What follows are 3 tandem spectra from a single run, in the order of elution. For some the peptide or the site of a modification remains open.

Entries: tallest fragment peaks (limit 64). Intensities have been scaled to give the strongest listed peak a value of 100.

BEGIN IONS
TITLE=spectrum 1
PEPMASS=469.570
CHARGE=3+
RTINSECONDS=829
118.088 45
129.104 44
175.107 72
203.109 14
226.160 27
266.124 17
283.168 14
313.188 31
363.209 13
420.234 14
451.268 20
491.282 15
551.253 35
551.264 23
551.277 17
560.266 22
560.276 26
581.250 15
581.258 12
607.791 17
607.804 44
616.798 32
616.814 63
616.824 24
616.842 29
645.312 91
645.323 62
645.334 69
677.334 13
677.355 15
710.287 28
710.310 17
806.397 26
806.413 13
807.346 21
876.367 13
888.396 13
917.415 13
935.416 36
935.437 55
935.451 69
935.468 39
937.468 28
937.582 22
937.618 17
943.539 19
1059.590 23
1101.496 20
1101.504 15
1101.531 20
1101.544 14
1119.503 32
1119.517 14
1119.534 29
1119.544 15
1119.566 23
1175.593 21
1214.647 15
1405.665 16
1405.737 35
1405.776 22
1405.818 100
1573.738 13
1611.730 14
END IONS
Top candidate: KPHGAWEEPSLGV
How sure: 99%
Chemical formula: C64H95N17O19
Cleavages seen: 9 of 12
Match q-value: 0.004
Precursor neutral mass: 1405.688 Da
Fragment matches: {"118.088": "y1 +V", "175.107": "y2 +G", "363.209": "b3 +KPH", "420.234": "b4 +G", "491.282": "b5 +A", "677.355": "b6 +W", "806.397": "b7 +E", "935.437": "b8 +E", "1119.517": "b10 +PS", "560.266": "b10++", "616.814": "b11++ +L", "645.312": "b12++ +G", "917.415": "b8-H2O", "1101.504": "b10-H2O", "551.264": "b10-H2O++", "607.804": "b11-H2O++", "266.124": "internal HGA"}

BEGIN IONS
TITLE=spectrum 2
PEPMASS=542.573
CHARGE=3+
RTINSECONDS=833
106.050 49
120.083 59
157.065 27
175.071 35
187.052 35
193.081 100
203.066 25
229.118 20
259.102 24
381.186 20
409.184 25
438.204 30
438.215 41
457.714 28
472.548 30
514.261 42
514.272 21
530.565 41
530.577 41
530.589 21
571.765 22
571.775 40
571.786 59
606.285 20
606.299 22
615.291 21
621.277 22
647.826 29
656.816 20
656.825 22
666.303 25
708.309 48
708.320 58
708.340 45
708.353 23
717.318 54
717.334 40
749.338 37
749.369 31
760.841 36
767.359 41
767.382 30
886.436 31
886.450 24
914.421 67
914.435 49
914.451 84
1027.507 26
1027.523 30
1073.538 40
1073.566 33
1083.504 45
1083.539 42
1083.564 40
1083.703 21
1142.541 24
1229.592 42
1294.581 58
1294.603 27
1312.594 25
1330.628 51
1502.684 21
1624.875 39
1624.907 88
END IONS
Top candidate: QDFVMHTDVRTCSS
How sure: 35%
Other possibilities: anything else (65%)
Precursor neutral mass: 1624.697 Da
Fragment matches: {"106.050": "y1 +S", "193.081": "y2 +S", "749.338": "y13++", "621.277": "b5", "1229.592": "b10", "615.291": "b10++", "1330.628": "b11 +T", "717.318": "b12++ +C", "760.841": "b13++ +S", "175.071": "y2-H2O", "606.285": "b10-H2O++", "1312.594": "b11-H2O", "656.816": "b11-H2O++", "708.309": "b12-H2O++", "1502.684": "b13-H2O", "120.083": "Imm-F"}

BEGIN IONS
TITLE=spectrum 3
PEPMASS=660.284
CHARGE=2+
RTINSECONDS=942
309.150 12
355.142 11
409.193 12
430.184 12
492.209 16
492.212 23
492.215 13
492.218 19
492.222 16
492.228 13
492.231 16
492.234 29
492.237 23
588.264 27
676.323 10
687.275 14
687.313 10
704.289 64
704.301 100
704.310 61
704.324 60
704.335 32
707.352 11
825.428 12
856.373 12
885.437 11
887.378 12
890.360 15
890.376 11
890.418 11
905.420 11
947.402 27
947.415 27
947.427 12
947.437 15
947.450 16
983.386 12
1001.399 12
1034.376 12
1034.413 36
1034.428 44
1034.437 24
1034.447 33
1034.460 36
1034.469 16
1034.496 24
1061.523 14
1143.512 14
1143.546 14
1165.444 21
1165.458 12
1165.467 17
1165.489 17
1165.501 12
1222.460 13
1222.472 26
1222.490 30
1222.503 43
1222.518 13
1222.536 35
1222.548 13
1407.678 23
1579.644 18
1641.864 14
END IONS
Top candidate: PGMSGWPDGRME
How sure: 99%
Chemical formula: C55H82N16O18S2
Cleavages seen: 7 of 11
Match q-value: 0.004
Precursor neutral mass: 1318.553 Da
Fragment matches: {"492.222": "y4", "704.301": "y6 +PD", "890.376": "y7 +W", "947.402": "y8 +G", "1034.437": "y9 +S", "1165.467": "y10 +M", "1222.503": "y11 +G", "430.184": "b5", "687.275": "y6-NH3", "355.142": "b4-H2O"}

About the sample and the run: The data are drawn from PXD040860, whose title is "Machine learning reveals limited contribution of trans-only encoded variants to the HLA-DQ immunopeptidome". The sample is from Homo sapiens. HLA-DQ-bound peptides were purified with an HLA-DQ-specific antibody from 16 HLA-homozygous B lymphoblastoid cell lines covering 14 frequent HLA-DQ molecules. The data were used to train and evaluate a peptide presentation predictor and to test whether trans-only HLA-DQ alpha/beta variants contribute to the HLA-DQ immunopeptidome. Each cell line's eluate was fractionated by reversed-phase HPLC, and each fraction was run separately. Experimental condition: run type: fraction series; strain: IHW09004; material: HLA-homozygous B lymphoblastoid cells; medium: RPMI with 15% fetal bovine serum and sodium pyruvate; extract: HLA-DQ-bound peptides (SPVL3 antibody affinity eluate); fraction: RP-HPLC fraction 20. Digestion enzyme: none used. MS/MS acquired on TripleTOF 5600.